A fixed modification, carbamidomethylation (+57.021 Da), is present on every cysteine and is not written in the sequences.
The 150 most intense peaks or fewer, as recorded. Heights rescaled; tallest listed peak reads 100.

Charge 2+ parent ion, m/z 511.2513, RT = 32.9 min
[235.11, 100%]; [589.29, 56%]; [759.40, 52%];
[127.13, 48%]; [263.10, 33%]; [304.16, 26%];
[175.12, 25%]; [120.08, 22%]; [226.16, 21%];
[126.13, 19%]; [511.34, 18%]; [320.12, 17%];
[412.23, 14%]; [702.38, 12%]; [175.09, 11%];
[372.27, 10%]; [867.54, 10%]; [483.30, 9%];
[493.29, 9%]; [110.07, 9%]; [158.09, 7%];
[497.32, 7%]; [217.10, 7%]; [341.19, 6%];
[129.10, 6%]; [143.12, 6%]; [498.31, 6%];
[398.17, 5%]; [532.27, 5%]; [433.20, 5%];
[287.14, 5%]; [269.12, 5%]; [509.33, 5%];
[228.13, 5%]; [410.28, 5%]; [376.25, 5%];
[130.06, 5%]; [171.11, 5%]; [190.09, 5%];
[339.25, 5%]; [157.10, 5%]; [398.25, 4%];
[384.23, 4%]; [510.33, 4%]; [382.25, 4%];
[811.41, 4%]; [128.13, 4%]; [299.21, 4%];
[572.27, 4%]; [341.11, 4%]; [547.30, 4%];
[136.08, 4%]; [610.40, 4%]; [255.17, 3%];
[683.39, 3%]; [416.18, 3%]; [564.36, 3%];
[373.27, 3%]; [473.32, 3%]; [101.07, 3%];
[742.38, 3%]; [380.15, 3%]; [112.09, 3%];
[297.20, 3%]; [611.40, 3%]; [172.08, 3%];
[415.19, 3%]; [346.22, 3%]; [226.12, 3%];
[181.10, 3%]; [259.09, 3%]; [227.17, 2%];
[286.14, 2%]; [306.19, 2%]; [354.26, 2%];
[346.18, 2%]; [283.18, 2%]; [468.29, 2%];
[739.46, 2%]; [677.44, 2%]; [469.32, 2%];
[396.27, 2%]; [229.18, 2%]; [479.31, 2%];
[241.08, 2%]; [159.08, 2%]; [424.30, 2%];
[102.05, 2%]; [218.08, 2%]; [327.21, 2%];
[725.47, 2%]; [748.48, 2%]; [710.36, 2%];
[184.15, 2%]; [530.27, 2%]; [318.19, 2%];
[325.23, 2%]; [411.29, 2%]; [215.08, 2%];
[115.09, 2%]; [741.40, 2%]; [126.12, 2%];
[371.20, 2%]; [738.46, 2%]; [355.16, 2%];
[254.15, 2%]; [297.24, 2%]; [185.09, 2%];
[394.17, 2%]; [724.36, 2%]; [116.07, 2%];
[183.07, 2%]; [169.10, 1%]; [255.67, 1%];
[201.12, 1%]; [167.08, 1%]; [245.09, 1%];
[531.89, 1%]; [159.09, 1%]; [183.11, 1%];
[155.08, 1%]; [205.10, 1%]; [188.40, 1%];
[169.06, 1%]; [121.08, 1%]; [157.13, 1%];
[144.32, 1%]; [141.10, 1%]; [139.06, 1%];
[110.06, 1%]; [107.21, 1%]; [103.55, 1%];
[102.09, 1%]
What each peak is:
235.11 a2
589.29 b6
759.40 y7
263.10 b2
304.16 y2
175.12 y1
120.08 imm(F)
320.12 b3
702.38 y6
158.09 y1-NH3
129.10 internal GV-CO
143.12 internal GL-CO
532.27 y4
433.20 b4
287.14 y2-NH3
228.13 internal GLG
171.11 internal GL
157.10 internal GV
572.27 y5-NH3
416.18 y3-NH3
742.38 y7-NH3
112.09 imm(R-NH3)
415.19 y3-H2O
259.09 internal EE
286.14 y5-H2O++
241.08 internal EE-H2O
102.05 imm(E)
741.40 y7-H2O
371.20 y7-H2O++
245.09 b2-H2O
205.10 internal FG
121.08 imm(F) isotope
Candidate peptides:
#1 DFGLGVEER, 0.99
Mods: none; Chemical formula: C44H68N12O16; Cleavages seen: 7 of 8; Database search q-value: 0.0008; Precursor neutral mass: 1020.488 Da; Order taken from the database: D1-F2

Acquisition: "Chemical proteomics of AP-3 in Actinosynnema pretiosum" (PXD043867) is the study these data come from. The sample was obtained from Actinosynnema pretiosum. Sample details: strain: ATCC 31280; material: mycelium cell lysate; genotype: wild type; extract: photoaffinity probe pull-down, streptavidin enrichment; tmt mix: dead-YNE control probe (126) and QG-YNE AP-3 probe (127). Enzymatic digestion was performed using trypsin. MS instrument: Orbitrap Fusion Lumos | fragmentation: HCD.